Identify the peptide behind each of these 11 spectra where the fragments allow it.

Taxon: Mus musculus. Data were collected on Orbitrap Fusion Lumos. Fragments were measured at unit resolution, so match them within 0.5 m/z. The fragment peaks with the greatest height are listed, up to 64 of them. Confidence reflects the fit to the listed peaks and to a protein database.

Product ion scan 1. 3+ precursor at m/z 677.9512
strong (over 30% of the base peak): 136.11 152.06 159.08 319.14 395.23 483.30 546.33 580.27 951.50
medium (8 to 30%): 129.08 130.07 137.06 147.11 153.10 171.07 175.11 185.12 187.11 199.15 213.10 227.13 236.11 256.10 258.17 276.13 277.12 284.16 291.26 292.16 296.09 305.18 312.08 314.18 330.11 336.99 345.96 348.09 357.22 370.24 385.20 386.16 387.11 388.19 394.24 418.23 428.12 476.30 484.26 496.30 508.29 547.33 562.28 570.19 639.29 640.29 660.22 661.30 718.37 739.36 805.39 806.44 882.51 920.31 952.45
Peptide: unidentified

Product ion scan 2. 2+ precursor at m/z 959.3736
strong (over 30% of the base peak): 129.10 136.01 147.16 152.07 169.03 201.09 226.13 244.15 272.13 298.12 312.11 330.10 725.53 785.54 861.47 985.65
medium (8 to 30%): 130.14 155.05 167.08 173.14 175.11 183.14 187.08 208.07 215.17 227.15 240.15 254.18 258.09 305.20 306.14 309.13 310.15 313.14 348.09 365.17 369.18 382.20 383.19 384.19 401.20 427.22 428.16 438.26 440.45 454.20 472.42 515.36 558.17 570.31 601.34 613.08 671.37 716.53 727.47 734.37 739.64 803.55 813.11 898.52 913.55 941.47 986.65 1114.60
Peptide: SSS(+79.97)S(+79.97)S(+79.97)QESLNRPLSAK (moderate)
Marked peaks: 129.10 [y1-H2O], 147.16 [y1 or a2], 175.11 [b2], 244.15 [b3-H3PO4], 305.20 [y3], 515.36 [y5], 671.37 [y6], 785.54 [y7], 898.52 [y8], 985.65 [y9], 986.65 [y9 isotope], 1114.60 [y10]

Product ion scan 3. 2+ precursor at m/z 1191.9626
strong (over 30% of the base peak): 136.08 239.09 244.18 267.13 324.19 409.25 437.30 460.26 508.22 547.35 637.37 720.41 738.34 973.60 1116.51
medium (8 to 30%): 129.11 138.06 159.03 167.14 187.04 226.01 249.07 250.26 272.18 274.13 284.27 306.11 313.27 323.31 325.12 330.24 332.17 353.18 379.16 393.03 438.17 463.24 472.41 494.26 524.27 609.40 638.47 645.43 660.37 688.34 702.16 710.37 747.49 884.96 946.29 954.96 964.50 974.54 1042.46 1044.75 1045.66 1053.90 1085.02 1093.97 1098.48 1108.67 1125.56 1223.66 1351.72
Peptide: HEGLAETPET(+79.97)S(+79.97)PESLSFS(+79.97)PK (low); alternatively HEGLAETPET(+79.97)SPES(+79.97)LSFS(+79.97)PK (very low); alternatively HEGLAET(+79.97)PETS(+79.97)PESLSFS(+79.97)PK (very low); alternatively HEGLAETPETS(+79.97)PES(+79.97)LSFS(+79.97)PK (very low)
The fragments leave the site open.
Marked peaks, taking the likeliest candidate: 129.11 [y1-H2O], 239.09 [a2], 244.18 [y2], 249.07 [b2-H2O], 267.13 [b2], 306.11 [b3-H2O], 313.27 [y3-H3PO4], 324.19 [b3], 409.25 [a4], 437.30 [b4], 460.26 [y4-H3PO4], 508.22 [b5], 524.27 [b10-H3PO4++], 547.35 [y5-H3PO4], 609.40 [a6], 637.37 [b6], 638.47 [b6 isotope], 645.43 [y5], 660.37 [y6-H3PO4], 710.37 [a7 or y11++], 720.41 [b7-H2O], 738.34 [b7], 747.49 [y7-H3PO4], 964.50 [b9], 973.60 [y9-H3PO4]

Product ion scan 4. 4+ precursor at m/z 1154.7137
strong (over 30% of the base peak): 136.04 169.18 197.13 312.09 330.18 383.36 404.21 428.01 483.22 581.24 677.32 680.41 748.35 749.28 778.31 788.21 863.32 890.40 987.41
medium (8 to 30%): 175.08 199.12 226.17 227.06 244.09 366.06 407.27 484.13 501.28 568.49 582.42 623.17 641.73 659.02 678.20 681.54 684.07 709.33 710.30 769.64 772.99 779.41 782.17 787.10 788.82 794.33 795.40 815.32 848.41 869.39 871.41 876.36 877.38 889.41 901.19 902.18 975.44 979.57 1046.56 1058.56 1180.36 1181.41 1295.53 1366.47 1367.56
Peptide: unknown

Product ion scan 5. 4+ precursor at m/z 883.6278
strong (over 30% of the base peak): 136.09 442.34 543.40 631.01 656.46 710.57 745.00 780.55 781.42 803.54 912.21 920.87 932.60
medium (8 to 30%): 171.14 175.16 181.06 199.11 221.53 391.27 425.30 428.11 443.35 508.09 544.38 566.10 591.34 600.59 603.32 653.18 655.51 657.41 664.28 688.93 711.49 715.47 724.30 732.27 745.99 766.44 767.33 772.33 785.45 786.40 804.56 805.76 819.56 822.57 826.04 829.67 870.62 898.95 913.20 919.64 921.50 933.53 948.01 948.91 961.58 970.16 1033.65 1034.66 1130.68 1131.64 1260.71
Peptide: FSRPDESSQNRDS(+79.97)APTT(+79.97)PTS(+79.97)PTEFLTPGLR (very low); alternatively FSRPDESS(+79.97)QNRDSAPTT(+79.97)PTS(+79.97)PTEFLTPGLR (very low); alternatively FSRPDESSQNRDS(+79.97)APT(+79.97)TPTS(+79.97)PTEFLTPGLR (very low)
The fragments leave the site open.
Marked peaks, taking the likeliest candidate: 175.16 [y1], 391.27 [b3], 425.30 [y4-NH3], 442.34 [y4], 443.35 [y4 isotope], 543.40 [y5], 544.38 [y5 isotope], 600.59 [y11-H3PO4++], 603.32 [b5], 656.46 [y6], 657.41 [y6 isotope], 710.57 [b12++], 732.27 [b6], 745.00 [b13-H3PO4++], 780.55 [b14-H3PO4++], 803.54 [y7], 804.56 [y7 isotope], 819.56 [b7], 919.64 [b16-H2O++], 932.60 [y8], 933.53 [y8 isotope], 970.16 [b17-H3PO4++], 1033.65 [y9], 1034.66 [y9 isotope], 1130.68 [y10], 1131.64 [y10 isotope]

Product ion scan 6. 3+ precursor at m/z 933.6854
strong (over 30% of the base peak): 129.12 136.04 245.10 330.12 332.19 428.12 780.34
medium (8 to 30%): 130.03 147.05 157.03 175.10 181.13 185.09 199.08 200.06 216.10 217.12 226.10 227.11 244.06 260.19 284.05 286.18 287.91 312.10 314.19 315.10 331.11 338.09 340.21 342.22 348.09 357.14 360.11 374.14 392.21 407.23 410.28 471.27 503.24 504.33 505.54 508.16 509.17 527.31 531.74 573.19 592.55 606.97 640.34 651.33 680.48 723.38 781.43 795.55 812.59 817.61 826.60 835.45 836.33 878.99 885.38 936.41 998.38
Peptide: no reliable match

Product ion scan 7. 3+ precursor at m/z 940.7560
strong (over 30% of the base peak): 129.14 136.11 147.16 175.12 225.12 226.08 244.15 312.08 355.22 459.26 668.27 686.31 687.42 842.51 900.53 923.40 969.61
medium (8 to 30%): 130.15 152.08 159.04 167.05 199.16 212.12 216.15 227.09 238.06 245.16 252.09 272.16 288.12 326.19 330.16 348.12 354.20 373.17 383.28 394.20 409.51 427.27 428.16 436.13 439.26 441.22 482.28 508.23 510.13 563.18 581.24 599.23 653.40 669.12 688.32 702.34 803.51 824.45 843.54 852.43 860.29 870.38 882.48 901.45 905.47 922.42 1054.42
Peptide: no reliable match

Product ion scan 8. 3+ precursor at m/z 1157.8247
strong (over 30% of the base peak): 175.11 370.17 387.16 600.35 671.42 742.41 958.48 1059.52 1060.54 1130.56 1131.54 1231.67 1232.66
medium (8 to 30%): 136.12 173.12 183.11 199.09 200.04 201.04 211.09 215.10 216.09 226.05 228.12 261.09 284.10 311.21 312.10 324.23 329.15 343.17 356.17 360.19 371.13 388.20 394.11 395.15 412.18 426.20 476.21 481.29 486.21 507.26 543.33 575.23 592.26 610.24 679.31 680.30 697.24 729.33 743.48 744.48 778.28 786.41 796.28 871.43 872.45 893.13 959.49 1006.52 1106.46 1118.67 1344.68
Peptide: no peptide assigned

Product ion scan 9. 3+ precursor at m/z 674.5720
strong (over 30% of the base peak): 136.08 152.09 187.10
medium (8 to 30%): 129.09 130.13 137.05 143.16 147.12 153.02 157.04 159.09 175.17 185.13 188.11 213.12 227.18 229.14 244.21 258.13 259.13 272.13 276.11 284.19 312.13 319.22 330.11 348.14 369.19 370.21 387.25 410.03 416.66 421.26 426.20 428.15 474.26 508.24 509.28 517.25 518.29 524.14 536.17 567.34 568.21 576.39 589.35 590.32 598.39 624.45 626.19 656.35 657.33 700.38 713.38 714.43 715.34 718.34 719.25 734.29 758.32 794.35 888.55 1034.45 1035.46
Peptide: no peptide assigned

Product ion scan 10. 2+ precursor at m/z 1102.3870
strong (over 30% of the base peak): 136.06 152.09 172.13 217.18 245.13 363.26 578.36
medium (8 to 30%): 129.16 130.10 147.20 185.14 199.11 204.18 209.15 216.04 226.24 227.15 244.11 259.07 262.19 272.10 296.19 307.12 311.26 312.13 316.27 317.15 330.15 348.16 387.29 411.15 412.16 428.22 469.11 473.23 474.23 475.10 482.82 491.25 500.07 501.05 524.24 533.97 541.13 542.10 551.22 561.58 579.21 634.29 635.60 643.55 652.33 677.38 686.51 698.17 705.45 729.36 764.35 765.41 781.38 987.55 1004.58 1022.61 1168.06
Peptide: no peptide assigned

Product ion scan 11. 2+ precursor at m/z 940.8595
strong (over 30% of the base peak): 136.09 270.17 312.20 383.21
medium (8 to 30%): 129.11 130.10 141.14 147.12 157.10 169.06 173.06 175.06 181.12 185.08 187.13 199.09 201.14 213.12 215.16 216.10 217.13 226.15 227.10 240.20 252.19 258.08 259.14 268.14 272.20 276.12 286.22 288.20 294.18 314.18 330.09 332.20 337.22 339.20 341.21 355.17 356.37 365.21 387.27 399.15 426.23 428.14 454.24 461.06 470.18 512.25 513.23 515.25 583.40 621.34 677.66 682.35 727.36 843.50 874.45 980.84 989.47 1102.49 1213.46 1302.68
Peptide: not identified